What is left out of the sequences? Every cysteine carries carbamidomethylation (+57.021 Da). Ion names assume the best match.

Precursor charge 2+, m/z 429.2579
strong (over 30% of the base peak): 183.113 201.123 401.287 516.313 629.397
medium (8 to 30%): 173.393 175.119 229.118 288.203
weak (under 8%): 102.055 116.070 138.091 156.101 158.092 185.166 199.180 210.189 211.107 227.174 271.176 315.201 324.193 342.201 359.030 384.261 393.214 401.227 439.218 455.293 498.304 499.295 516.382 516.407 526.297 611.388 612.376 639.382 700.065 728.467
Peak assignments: y1+ 175.119; y2+ 288.203; y4+ 516.313; y5+ 629.397; y5++ 315.201; b2+ 229.118; b3+ 342.201; y1-NH3+ 158.092; y2-NH3+ 271.176; y4-H2O+ 498.304; y5-H2O+ 611.388; y5-NH3+ 612.376; b2-H2O+ 211.107; b3-H2O+ 324.193; a2+ 201.123; int LI-CO 199.180; int LI 227.174
Ranking:
1. DLILDLR, 0.75
2. DLIDLLR, 0.25
The peaks leave doubt about the order of one residue pair.
Measured neutral mass: 856.501 Da

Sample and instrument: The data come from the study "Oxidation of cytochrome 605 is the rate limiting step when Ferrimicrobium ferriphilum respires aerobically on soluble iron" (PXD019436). In terms of species, the sample is from Ferrimicrobium acidiphilum DSM 19497. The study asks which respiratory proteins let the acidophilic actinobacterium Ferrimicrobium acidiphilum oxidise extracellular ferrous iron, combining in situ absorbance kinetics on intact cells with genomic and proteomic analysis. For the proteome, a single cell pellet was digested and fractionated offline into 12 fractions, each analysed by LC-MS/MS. Cells lysed in 1% SDS with sonication, reduced with TCEP, alkylated with iodoacetamide, chloroform-methanol precipitated, trypsin digested, SepPak cleaned, basic reverse phase fractionated into 12 fractions; nano C18 LC on Orbitrap Fusion, DDA HCD. The sample: run type: fraction series; strain: DSM 19497; material: cells; fraction: basic reverse phase fraction 08. The proteins underwent trypsin digestion. Fragmentation was carried out by HCD, with Orbitrap Fusion as the instrument.